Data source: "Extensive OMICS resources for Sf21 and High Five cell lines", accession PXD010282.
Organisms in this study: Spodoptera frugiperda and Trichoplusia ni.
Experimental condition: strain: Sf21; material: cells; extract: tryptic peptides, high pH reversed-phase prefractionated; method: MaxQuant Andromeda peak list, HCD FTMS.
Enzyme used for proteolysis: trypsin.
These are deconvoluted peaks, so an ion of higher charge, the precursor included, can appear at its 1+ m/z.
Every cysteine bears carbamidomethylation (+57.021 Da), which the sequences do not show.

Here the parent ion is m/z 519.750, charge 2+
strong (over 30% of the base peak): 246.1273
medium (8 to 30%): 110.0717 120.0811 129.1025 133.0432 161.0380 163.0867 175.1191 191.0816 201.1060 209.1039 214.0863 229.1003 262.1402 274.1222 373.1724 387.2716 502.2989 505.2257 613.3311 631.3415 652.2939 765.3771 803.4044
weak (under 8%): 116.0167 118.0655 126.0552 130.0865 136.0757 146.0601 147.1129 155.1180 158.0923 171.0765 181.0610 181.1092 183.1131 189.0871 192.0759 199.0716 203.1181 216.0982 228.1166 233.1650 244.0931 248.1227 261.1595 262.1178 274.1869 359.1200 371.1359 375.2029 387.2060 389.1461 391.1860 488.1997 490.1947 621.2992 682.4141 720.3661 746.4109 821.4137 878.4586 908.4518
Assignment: CILFNEDK
Certainty: 99%
Molecular formula: C45H71N11O15S
Matched intensity: 50%
Cleavages seen: 7 of 7
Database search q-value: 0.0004
Neutral mass: 1037.485 Da
Order not fixed by the main ion series: none
Identified fragments:
  120.0811 imm. F
  129.1025 y1-H2O
  130.0865 y1-NH3
  133.0432 a1
  147.1129 y1
  216.0982 internal NE-CO
  233.1650 internal LF-CO
  244.0931 internal NE
  246.1273 a2
  261.1595 internal LF
  262.1178 internal FN
  262.1402 y2
  274.1222 b2
  359.1200 internal NED
  373.1724 y3-H2O
  375.2029 internal LFN
  387.2060 b3
  391.1860 y3
  488.1997 y4-NH3
  505.2257 y4
  652.2939 y5
  765.3771 y6
  878.4586 y7